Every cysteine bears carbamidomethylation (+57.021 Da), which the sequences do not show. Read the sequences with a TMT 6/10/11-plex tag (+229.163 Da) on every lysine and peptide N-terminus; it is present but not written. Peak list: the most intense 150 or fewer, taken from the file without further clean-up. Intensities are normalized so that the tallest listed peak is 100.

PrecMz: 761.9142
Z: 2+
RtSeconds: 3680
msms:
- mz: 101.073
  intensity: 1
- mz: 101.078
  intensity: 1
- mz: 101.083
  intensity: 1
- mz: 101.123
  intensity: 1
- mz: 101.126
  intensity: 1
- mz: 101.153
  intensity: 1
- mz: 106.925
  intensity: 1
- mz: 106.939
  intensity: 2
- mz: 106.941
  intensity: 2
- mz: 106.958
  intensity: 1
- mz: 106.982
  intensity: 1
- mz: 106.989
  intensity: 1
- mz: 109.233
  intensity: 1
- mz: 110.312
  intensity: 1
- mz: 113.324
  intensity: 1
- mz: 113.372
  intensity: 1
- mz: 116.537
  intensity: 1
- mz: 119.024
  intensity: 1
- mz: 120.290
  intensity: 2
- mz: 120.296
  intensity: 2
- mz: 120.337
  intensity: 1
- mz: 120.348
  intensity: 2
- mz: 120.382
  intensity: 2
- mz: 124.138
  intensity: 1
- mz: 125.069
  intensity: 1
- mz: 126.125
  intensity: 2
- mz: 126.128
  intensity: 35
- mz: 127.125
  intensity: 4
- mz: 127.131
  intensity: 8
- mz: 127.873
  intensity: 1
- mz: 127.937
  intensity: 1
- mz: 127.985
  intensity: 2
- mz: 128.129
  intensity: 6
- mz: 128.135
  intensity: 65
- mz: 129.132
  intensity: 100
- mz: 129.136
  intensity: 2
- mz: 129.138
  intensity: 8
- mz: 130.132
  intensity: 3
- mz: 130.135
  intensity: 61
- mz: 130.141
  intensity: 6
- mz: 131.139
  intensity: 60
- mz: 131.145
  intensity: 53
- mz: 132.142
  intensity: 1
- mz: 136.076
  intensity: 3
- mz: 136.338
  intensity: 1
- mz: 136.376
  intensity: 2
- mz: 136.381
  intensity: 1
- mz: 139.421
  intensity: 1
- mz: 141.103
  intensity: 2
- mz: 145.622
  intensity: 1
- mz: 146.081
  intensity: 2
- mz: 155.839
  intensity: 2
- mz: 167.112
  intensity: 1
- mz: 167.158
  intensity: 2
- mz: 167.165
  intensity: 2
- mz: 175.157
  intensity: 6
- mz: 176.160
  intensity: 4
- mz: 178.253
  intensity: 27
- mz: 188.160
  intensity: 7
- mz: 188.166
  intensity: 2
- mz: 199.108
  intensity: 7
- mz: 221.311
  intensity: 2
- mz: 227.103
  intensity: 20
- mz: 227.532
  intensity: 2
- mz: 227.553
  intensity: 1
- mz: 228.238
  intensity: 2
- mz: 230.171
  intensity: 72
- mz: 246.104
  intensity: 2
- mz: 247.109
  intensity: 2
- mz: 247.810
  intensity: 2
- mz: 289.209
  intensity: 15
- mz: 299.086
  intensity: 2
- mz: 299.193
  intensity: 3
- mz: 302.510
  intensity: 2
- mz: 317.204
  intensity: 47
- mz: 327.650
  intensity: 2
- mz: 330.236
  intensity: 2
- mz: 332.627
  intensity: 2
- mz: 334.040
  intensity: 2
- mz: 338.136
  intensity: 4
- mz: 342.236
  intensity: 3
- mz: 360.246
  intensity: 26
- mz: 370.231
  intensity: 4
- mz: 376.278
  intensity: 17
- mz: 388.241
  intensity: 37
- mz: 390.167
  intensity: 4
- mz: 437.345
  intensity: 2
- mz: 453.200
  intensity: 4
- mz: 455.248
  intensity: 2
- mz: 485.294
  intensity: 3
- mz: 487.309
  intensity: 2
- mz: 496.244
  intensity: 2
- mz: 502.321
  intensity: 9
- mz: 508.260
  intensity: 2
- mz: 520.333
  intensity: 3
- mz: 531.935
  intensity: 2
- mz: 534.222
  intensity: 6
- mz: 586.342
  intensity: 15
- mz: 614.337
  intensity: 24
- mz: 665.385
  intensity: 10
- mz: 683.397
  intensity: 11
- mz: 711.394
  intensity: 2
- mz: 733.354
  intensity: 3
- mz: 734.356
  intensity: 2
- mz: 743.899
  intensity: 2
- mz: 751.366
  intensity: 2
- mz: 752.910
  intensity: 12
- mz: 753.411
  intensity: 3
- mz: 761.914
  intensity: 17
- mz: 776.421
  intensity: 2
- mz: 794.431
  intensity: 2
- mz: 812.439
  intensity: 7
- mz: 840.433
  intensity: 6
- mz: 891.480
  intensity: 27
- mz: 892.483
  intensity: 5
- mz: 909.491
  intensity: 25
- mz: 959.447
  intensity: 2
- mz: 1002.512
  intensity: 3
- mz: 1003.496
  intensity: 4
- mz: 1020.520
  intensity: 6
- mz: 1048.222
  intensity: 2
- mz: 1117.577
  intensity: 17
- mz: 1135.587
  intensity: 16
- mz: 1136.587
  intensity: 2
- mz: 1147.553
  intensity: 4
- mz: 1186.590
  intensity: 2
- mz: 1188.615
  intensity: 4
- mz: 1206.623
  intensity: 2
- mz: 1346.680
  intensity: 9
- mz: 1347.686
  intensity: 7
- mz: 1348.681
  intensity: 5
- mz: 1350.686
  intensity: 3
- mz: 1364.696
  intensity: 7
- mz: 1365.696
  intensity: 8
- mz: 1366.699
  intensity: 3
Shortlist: unknown
Measured neutral mass: 1521.814 Da

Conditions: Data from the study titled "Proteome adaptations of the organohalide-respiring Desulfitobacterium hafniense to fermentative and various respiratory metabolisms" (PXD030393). This sample is of Desulfitobacterium hafniense DCB-2 origin. Sample conditions: strain: DCB-2; material: cells; extract: OFF-Gel peptide fraction; fraction: 02. Digestion protease: trypsin. For these measurements the instrument was Orbitrap Fusion Lumos and fragmentation was done by HCD.